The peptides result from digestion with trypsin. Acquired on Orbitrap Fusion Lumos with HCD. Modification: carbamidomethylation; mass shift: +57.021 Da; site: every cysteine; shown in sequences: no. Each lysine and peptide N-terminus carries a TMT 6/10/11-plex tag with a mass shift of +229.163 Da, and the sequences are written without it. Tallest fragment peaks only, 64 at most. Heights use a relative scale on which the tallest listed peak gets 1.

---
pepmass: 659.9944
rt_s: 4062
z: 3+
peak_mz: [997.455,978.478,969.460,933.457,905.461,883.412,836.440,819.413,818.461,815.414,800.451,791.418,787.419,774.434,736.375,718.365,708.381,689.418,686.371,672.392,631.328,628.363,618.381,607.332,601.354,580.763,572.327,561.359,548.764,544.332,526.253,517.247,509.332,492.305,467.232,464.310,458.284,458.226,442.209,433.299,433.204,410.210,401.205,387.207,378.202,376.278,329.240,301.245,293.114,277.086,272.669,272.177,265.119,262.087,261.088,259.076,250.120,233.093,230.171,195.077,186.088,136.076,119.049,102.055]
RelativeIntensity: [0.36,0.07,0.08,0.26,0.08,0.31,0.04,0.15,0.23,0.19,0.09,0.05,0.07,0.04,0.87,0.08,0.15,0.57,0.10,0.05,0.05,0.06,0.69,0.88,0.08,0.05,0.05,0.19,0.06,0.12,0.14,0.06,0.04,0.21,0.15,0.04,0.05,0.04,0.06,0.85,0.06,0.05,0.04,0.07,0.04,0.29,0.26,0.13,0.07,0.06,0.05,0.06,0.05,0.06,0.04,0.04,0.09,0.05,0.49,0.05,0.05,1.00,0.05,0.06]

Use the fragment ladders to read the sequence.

From precursor m/z 659.9944 and charge 3+, the neutral mass comes to 1976.961 Da.

y ions read from the C-terminal end; the starting point is water plus a proton (19.018):
y1 376.278: +357.260 = K(+229.16)
y2 433.299: +57.021 = G
y3 561.359: +128.060 = Q
y4 618.381: +57.022 = G
y5 689.418: +71.037 = A
y6 818.461: +129.043 = E
Whole peptide (MH+) minus the last y ion: 1159.51 = a stretch of undetermined residues

Beginning at a proton (1.007), read the b ions from the N-terminus:
b1 329.240: +328.233 = V with the terminal +229.16
b2 492.305: +163.065 = Y
b3 607.332: +115.027 = D
b4 736.375: +129.043 = E
b5 883.412: +147.037 = M(+15.99)
b6 997.455: +114.043 = N

Joining the ladders at b 997.455 and y 818.461: 163.06 = Y

Sequence matched: VYDEM(+15.99)NYEAGQGK (theoretical mass 1976.956 Da).

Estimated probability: 99%
Assignments: y(1) at 376.278, y(2) at 433.299, y(3) at 561.359, y(4) at 618.381, y(5) at 689.418, y(6) at 818.461, b(1) at 329.240, b(2) at 492.305, b(3) at 607.332, b(4) at 736.375, b(5) at 883.412, b(6) at 997.455, y(3)-NH3 at 544.332, y(3)-NH3++ at 272.669, y(4)-NH3 at 601.354, y(5)-NH3 at 672.392, y(6)-H2O at 800.451, b(4)-H2O at 718.365, b(5)-CH4SO at 819.413, b(6)-CH4SO at 933.457, a(1) at 301.245, a(2) at 464.310, a(4) at 708.381, a(6) at 969.460, internal GQ at 186.088, internal EM(+15.99)-H2O at 259.076, internal M(+15.99)N at 262.087, internal YE-CO at 265.119, internal EM(+15.99) at 277.086, internal YE at 293.114, imm E at 102.055, imm Y at 136.076, whole tag at 230.171